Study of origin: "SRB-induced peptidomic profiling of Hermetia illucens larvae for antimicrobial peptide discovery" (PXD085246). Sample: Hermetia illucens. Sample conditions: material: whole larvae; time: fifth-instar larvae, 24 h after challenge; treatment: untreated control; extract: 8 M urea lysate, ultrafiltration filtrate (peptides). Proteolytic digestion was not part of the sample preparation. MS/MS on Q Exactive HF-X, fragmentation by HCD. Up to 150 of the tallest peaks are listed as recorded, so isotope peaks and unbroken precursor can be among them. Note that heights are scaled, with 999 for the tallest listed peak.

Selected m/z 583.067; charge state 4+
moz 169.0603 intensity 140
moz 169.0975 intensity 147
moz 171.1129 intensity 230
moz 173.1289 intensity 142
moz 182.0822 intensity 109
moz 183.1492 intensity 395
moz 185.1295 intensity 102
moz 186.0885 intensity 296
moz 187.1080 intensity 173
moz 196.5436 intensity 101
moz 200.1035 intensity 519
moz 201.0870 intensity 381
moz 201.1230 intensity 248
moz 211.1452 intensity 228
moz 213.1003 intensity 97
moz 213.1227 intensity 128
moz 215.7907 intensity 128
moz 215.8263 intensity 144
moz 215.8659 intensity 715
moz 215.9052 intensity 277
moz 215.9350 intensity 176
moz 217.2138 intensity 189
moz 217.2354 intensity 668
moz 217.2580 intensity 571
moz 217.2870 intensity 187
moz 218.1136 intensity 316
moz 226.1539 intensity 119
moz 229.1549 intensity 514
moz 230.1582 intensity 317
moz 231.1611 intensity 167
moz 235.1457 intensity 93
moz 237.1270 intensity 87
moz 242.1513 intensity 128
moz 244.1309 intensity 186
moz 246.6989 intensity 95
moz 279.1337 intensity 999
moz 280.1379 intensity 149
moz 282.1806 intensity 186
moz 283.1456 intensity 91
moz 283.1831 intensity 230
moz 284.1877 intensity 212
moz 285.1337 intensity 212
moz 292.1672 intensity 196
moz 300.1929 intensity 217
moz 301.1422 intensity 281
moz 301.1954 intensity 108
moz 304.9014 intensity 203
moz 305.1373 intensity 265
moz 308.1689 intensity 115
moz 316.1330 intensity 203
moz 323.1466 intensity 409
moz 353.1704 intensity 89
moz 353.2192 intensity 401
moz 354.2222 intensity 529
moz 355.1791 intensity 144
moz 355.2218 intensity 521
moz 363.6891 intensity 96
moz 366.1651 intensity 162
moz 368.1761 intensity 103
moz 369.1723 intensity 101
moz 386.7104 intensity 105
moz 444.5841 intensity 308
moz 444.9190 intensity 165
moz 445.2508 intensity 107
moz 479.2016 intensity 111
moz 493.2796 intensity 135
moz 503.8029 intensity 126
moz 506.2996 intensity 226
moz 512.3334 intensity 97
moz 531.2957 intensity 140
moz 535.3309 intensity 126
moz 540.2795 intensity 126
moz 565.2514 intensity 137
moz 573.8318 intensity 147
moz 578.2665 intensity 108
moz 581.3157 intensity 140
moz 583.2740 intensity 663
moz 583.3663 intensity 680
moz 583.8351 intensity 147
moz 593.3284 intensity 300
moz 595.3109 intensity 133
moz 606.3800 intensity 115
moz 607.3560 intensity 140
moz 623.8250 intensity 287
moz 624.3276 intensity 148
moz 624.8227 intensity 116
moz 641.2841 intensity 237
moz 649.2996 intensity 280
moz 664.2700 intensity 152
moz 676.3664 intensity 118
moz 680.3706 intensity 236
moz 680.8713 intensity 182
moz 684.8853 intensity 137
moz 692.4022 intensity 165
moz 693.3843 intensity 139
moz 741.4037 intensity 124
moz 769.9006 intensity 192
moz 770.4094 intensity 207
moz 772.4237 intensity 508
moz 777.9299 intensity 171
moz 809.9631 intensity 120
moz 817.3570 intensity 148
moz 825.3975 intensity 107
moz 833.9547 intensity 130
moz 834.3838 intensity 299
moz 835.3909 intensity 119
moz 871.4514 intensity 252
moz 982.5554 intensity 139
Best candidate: GQHFGNLAKVHGIVTYKLSPY
Confidence: 0.99
Not ruled out: -
Modifications: none
Calculated monoisotopic mass: 2328.2379 Da
Backbone bonds with an ion: 13 of 20
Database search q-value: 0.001
Protein: Cytochrome b-c1 complex subunit 8 (HERILL_LOCUS4483, A0A7R8YT69)
Organism: Hermetia illucens
Observed mass: 2328.239 Da
Fragment ions:
279.1337  y2
323.1466  b3
186.0885  b2
623.8250  b12^2
305.1373  b3-H2O
871.4514  y7
641.2841  b6
680.3706  b13^2
506.2996  int TYKL
770.4094  y6
680.8713  b13^2 iso1
366.1651  y3
280.1379  y2 iso1
624.3276  b12^2 iso1
169.0603  b2-NH3
607.3560  y5
982.5554  b18^2
595.3109  b11^2
182.0822  y1
825.3975  b8
369.1723  b7-NH3^2